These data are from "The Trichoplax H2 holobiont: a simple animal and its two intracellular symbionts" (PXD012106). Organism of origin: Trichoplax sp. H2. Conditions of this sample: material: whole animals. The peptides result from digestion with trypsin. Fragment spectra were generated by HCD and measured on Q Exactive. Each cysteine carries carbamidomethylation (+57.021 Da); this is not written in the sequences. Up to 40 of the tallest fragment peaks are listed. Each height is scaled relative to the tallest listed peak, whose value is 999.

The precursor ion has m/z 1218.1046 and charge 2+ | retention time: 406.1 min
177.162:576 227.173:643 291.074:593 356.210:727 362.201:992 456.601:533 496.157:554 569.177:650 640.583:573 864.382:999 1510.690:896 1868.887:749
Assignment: LLEIVDEIDSMVTIDCQVSQK
How sure: low
Precursor neutral mass: 2434.195 Da
Fragment assignments:
177.162 576 none
227.173 643 b2+
291.074 593 none
356.210 727 none
362.201 992 y3+
456.601 533 none
496.157 554 none
569.177 650 none
640.583 573 none
864.382 999 y7+
1510.690 896 y13+
1868.887 749 none